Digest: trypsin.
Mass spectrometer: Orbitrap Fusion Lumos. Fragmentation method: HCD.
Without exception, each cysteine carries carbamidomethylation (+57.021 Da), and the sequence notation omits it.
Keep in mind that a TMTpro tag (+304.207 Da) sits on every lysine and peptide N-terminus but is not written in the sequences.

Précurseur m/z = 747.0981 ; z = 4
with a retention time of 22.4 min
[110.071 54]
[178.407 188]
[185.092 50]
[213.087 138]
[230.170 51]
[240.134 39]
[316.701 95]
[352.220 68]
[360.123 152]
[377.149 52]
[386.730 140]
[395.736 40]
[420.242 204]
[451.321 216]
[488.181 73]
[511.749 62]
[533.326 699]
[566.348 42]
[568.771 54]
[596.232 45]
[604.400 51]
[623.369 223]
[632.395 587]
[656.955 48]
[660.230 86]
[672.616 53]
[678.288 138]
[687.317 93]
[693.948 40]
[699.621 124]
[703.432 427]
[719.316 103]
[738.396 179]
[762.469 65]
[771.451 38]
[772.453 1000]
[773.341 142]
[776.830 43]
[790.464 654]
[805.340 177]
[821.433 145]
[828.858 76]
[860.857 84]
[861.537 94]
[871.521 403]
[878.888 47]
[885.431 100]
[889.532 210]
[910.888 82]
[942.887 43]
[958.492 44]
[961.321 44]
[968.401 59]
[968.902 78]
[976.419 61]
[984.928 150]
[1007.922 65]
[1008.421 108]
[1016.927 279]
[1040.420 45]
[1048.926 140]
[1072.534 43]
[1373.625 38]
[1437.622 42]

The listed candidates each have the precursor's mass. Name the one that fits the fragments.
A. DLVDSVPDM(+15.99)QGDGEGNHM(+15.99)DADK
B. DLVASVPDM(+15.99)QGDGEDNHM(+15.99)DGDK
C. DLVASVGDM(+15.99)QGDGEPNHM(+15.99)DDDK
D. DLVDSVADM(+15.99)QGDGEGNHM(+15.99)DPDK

Answer: B, DLVASVPDM(+15.99)QGDGEDNHM(+15.99)DGDK. Ion types: b and y; matched: 5 for A, 20 for B, 10 for C and 5 for D.

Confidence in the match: 0.99
Annotated peaks: 451.321 = y1, 566.348 = y2, 623.369 = y3, 738.396 = y4, 885.431 = y5, 511.749 = y6++, 568.771 = y7++, 1437.622 = y10, 719.316 = y10++, 776.830 = y11++, 805.340 = y12++, 942.887 = y14++, 1048.926 = y16++, 699.621 = y16+++, 420.242 = b1, 533.326 = b2, 632.395 = b3, 703.432 = b4, 790.464 = b5, 889.532 = b6, 821.433 = y5-CH4SO, 958.492 = y6-CH4SO, 1072.534 = y7-CH4SO, 1373.625 = y10-CH4SO, 687.317 = y10-CH4SO++, 773.341 = y12-CH4SO++, 860.857 = y13-NH3++, 910.888 = y14-CH4SO++, 1016.927 = y16-CH4SO++, 1040.420 = y16-NH3++, 772.453 = b5-H2O, 871.521 = b6-H2O, 604.400 = a3, 762.469 = a5, 861.537 = a6, 185.092 = PD-CO internal, 213.087 = PD internal, 360.123 = PDM(+15.99) internal, 488.181 = PDM(+15.99)Q internal, 660.230 = PDM(+15.99)QGD internal, 110.071 = H immonium